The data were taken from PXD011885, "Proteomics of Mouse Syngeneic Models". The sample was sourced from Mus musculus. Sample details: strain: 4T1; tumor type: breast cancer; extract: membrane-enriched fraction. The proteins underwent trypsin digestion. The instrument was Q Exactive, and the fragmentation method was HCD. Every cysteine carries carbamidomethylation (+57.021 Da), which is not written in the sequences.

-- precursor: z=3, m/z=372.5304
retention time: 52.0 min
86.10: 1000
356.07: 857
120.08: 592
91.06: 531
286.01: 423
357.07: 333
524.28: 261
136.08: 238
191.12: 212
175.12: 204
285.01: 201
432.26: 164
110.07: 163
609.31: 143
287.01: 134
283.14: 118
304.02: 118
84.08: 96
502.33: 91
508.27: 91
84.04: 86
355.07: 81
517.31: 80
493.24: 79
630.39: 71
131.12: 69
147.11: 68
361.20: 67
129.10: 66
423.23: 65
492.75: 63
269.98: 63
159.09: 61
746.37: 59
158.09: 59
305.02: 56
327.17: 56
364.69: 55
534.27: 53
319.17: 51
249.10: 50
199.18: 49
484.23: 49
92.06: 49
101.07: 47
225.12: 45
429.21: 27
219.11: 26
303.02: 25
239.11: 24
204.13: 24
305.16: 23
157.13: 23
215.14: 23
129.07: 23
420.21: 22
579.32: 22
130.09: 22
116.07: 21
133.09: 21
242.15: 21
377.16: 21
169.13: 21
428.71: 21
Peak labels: 175.12 -> y1 +R | 361.20 -> y2 +W | 508.27 -> y3 +F | 609.31 -> y4 +T | 305.16 -> y4^2 | 746.37 -> y5 +H | 242.15 -> b2 +LQ | 158.09 -> y1-NH3 | 364.69 -> y5-H2O^2 | 428.71 -> y6-H2O^2 | 492.75 -> y7-H2O^2 | 493.24 -> y7-NH3^2 | 225.12 -> b2-NH3 | 84.04 -> Imm-Q-NH3 | 86.10 -> Imm-L/I | 101.07 -> Imm-Q | 110.07 -> Imm-H | 120.08 -> Imm-F | 159.09 -> Imm-W
Likeliest peptide: LQQHTFWR
Confidence in the match: 99%
Mods: none
Elemental formula: C52H74N16O12
Monoisotopic mass: 1114.5672 Da
Error: +1.9 ppm
Bond coverage: 6 of 7
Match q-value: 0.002
From protein: HEAT repeat-containing protein 1 (Heatr1, G3X9B1)
Position in protein: 1626-1633
Taxon: Mus musculus
Observed mass: 1114.569 Da